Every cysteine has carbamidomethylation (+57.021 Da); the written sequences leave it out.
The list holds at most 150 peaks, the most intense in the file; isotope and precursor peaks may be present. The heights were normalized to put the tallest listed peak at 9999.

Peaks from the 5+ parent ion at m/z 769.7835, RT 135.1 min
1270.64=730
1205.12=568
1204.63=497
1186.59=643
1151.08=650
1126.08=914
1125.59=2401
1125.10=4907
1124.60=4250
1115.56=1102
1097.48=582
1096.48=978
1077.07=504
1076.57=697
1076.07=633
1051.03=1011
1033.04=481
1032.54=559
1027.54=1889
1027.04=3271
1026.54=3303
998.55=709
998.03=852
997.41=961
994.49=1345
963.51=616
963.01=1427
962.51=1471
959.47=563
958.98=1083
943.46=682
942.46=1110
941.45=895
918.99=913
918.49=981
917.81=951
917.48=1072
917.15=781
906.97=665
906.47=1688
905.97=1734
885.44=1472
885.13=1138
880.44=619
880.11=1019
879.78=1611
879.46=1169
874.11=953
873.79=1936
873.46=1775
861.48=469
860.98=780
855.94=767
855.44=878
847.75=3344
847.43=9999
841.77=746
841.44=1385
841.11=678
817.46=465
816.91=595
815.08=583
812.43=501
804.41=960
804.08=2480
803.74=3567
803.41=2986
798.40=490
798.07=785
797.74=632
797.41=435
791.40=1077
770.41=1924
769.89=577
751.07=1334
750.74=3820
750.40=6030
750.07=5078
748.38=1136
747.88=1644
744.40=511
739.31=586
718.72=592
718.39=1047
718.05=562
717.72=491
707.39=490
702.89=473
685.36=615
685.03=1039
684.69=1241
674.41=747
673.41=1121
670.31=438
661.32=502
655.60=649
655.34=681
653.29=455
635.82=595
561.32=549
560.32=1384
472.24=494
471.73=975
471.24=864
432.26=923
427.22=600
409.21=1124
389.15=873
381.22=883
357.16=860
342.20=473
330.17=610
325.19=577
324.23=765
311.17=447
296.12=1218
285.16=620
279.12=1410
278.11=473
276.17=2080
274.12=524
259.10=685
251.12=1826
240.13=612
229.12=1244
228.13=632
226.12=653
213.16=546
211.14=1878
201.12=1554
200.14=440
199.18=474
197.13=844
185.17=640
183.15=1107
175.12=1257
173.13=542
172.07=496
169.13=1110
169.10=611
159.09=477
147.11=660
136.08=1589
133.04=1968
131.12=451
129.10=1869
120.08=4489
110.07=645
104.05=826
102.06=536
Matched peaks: imm E 102.06, imm M 104.05, imm F 120.08, imm C(cam) 133.04, imm Y 136.08, imm W 159.09, y1 175.12, internal VGA 228.13, a2 251.12, internal SGN 259.10, y2 276.17, b2 279.12, internal PVGA 325.19, internal SEL 330.17, internal IDI 342.20, internal CPV 357.16, internal DIC 389.15, y18^3 684.69, y18^3+i 685.03, y18^3+2i 685.36, y19^3 717.72, y19^3+i 718.05, y19^3+2i 718.39, y19^3+3i 718.72, y12^2 747.88, y12^2+i 748.38, y20^3 750.07, y20^3+i 750.40, y20^3+2i 750.74, y20^3+3i 751.07, y21^3 803.41, y21^3+i 803.74, y21^3+2i 804.08, y21^3+3i 804.41, y22^3 841.11, y14^2 855.44, y14^2+i 855.94, y23^3 879.46, y15^2 905.97, y15^2+i 906.47, y15^2+2i 906.97, y16^2 962.51, y16^2+i 963.01, y16^2+2i 963.51, b9 997.41, y17^2 998.03, y18^2 1026.54, y18^2+i 1027.04, y18^2+2i 1027.54, y19^2 1076.07, y19^2+i 1076.57, y19^2+2i 1077.07, b10 1096.48, b10+i 1097.48, y20^2 1124.60, y20^2+i 1125.10, y20^2+2i 1125.59
Candidate: MFMSELSGNVIDICPVGALTSKPYAFTARPWETR
Confidence: very strong
Alternative assignments: none
Mass error: +0.6 ppm
Intensity explained: 51%
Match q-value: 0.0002
Protein: NADH-ubiquinone oxidoreductase 75 kDa subunit, mitochondrial (Ndufs1, Q91VD9)
Measured neutral mass: 3843.881 Da
Order not fixed by the main ion series: M1-F2, M3-N9, S21-K22, P23-E32

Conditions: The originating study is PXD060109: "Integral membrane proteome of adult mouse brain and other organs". Sample from Mus musculus. Label-free quantitative proteomics of integral membrane fractions from brain and other organs of adult wild-type mice, used to compare the abundance of calcium transport systems (PMCA, NCX, SERCA) across tissues. There is one run per tissue. Conditions of this sample: genotype: wild type; material: kidney; extract: integral membrane fraction (carbonate-extracted); time: adult. Protein cleavage by trypsin.